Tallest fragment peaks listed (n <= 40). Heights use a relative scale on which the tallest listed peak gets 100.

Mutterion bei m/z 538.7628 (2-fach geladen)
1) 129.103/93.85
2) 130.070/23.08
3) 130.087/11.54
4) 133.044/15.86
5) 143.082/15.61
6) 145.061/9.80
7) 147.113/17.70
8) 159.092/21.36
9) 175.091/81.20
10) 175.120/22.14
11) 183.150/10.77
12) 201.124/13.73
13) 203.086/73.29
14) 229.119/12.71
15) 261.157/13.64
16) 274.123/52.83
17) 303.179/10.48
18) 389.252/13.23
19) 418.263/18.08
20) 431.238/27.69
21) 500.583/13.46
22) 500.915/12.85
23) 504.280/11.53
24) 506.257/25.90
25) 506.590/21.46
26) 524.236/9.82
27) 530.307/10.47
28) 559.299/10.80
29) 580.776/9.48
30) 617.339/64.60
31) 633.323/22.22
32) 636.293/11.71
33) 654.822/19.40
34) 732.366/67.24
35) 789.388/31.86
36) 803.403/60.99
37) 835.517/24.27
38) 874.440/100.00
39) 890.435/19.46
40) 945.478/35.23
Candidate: MAAADSVQQR
Estimated confidence: confident, 99%
Molecular formula: C42H73N15O16S
Calculated mass: 1075.5080 Da
Matched intensity: 54%
Bonds covered: 9 of 9
Observed mass: 1075.511 Da
Stretches of unproven order: none
What each peak is: 175.120 is y1, 303.179 is y2, 431.238 is y3, 530.307 is y4, 617.339 is y5, 732.366 is y6, 803.403 is y7, 874.440 is y8, 945.478 is y9, 203.086 is b2, 274.123 is b3, 175.091 is a2, 143.082 is int. AA

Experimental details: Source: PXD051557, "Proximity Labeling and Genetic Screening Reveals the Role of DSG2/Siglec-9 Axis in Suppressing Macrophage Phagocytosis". Sample: Homo sapiens. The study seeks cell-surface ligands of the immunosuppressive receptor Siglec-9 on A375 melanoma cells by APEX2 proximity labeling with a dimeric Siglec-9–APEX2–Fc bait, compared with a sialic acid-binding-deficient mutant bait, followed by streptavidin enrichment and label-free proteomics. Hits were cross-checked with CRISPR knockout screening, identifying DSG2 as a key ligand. Experimental condition: strain: A375 melanoma cell line; material: cells; extract: streptavidin enrichment of biotinylated proteins. Proteins were proteolysed with trypsin. Acquisition: HCD on Q Exactive.